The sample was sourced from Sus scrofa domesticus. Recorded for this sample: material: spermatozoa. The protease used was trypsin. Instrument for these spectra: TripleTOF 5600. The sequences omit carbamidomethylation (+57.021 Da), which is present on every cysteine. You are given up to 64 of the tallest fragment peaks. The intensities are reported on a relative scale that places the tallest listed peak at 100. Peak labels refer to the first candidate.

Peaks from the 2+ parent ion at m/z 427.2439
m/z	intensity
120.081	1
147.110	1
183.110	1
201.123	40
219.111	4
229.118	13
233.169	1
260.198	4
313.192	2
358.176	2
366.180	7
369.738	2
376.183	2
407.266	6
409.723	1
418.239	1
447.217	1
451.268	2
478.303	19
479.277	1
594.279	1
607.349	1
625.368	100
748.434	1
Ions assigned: 260.20: y2, 407.27: y3, 478.30: y4, 625.37: y5, 313.19: y5^2, 369.74: y6^2, 229.12: b2, 376.18: b3, 447.22: b4, 358.18: b3-H2O, 201.12: a2, 418.24: precursor-H2O^2, 219.11: internal-FA, 366.18: internal-FAF, 120.08: immonium F
Assignment: DLFAFLK (prob. 99%)
Mods: none
Chemical formula: C43H64N8O10
Calculated mass: 852.4745 Da
Explained intensity: 95%
Cleavages seen: 5 of 6
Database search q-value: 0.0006
Neutral mass: 852.473 Da